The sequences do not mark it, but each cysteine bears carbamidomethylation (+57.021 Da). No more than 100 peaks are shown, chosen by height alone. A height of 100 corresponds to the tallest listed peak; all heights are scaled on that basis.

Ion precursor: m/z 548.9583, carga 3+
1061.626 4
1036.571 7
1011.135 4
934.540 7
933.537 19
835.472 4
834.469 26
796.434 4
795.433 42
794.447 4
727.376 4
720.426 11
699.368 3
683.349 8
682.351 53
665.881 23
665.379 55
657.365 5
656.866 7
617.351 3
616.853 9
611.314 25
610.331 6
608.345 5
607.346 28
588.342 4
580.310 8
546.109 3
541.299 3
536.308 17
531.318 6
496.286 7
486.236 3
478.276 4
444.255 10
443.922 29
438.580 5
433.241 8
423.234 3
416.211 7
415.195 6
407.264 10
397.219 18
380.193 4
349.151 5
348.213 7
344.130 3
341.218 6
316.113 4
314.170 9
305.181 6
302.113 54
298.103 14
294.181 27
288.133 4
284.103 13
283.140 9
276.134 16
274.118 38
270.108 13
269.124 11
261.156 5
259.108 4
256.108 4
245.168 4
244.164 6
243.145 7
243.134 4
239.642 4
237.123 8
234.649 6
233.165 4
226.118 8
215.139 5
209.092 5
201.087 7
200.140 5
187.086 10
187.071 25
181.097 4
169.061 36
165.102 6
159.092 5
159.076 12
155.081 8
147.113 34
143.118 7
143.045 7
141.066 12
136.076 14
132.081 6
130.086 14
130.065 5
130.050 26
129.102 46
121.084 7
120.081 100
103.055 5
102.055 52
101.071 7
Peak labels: y1 at 147.113, y2 at 294.181, y3 at 407.264, y4 at 536.308, y5 at 607.346, y6 at 720.426, y7 at 834.469, y8 at 933.537, y9 at 1061.626, y9 2+ at 531.318, y10 2+ at 588.342, y11 2+ at 616.853, y12 2+ at 665.379, y12 3+ at 443.922, b2 at 187.071, b3 at 316.113, y1-H2O at 129.102, y1-NH3 at 130.086, y12-NH3 2+ at 656.866, b2-H2O at 169.061, b3-H2O at 298.103, a1 at 102.055, a2 at 159.076, internal-PG at 155.081, internal-AE at 201.087, internal-EL-CO at 215.139, internal-EL at 243.134, internal-NK at 243.145, internal-PGN at 269.124, internal-LAE at 314.170, internal-PGNK at 397.219, internal-PGNKV at 496.286, internal-PGNKVN at 610.331, F immonium at 120.081, F immonium isotope at 121.084, y12 3+ isotope at 444.255, y5 isotope at 608.345, y11 2+ isotope at 617.351, y12-NH3 2+ isotope at 657.365, y12 2+ isotope at 665.881, y7 isotope at 835.472, y8 isotope at 934.540
Candidate: EGEPGNKVNLAELFK (very high)
PTMs: none | Cleavages seen: 13 of 14 | Protein match: Peroxiredoxin-5, mitochondrial (PRDX5, P30044) | Location: 69-83 | Taxon: Homo sapiens | Neutral mass: 1643.853 Da | Specificity: one end was not made by the enzyme

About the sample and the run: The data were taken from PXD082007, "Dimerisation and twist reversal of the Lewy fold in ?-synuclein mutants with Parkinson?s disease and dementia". The biological material was derived from Homo sapiens. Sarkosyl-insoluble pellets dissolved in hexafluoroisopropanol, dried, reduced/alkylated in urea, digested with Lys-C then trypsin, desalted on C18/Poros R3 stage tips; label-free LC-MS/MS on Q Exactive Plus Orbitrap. Sample details: material: brain; extract: sarkosyl-insoluble fraction; clinical group: Parkinson's disease; method: label-free LC-MS/MS, Q Exactive Plus. Protease for the digest: trypsin. Fragmentation: HCD.